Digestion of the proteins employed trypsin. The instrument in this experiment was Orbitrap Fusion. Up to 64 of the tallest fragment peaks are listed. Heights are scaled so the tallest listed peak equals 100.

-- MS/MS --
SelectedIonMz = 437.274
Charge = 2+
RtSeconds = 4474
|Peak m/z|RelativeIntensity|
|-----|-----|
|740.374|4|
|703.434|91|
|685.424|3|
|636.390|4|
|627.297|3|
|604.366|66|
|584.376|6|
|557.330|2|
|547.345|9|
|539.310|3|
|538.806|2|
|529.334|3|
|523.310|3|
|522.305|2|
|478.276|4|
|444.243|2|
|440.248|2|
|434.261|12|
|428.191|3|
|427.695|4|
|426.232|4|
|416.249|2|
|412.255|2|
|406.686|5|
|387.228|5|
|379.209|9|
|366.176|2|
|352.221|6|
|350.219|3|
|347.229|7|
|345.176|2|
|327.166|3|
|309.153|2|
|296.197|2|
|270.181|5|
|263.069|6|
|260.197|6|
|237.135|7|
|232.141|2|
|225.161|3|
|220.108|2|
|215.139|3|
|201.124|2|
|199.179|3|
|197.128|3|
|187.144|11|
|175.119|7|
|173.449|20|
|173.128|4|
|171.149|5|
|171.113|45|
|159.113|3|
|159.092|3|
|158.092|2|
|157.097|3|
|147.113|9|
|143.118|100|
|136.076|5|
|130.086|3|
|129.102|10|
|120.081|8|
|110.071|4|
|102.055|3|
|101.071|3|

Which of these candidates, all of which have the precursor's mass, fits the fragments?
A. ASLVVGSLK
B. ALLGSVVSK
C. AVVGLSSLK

The peptide is AVVGLSSLK (C). The number of matched b and y ions is 3 for A, 1 for B and 10 for C.

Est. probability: 99%
Fragment matches:
mz,ion
147.11,y1
260.20,y2
347.23,y3
434.26,y4
547.35,y5
604.37,y6
703.43,y7
352.22,y7^2+
171.11,b2
270.18,b3
129.10,y1-18
130.09,y1-17
416.25,y4-18
529.33,y5-18
685.42,y7-18
143.12,a2
157.10,VG internal
173.13,LS-28 internal
201.12,LS internal
345.18,GLSS internal